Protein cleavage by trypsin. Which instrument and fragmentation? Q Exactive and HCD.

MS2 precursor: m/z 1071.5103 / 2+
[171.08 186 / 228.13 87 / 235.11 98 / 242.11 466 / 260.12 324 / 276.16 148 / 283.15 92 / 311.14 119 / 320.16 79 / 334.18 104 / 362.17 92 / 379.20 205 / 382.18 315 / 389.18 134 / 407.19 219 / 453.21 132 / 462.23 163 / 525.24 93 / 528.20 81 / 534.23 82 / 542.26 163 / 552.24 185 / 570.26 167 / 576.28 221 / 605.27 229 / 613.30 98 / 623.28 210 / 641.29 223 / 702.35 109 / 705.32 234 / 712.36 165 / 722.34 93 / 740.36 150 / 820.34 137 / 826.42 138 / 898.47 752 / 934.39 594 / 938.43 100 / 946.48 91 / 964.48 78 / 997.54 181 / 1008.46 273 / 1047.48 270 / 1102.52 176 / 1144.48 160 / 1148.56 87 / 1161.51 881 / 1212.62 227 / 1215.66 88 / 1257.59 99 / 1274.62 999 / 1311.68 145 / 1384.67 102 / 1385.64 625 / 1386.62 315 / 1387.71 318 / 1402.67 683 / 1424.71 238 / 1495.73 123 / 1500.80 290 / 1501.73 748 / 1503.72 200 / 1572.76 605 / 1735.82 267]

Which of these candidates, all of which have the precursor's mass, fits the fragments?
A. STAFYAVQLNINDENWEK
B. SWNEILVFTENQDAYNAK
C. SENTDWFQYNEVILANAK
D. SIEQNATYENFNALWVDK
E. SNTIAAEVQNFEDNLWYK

A, i.e. STAFYAVQLNINDENWEK.

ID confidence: 99%
Assignments: 276.16 -> y2, 462.23 -> y3, 576.28 -> y4, 705.32 -> y5, 820.34 -> y6, 934.39 -> y7, 1047.48 -> y8, 1161.51 -> y9, 1402.67 -> y11, 1501.73 -> y12, 1572.76 -> y13, 1735.82 -> y14, 260.12 -> b3, 407.19 -> b4, 570.26 -> b5, 641.29 -> b6, 740.36 -> b7, 1144.48 -> y9-NH3, 1257.59 -> y10-NH3, 1385.64 -> y11-NH3, 171.08 -> b2-H2O, 242.11 -> b3-H2O, 389.18 -> b4-H2O, 552.24 -> b5-H2O, 623.28 -> b6-H2O, 722.34 -> b7-H2O, 964.48 -> b9-NH3, 379.20 -> a4, 542.26 -> a5, 712.36 -> a7, 228.13 -> VQ internal, 235.11 -> YA internal, 283.15 -> FY-CO internal, 311.14 -> FY internal, 320.16 -> TAF internal, 334.18 -> YAV internal, 382.18 -> AFY internal, 453.21 -> AFYA internal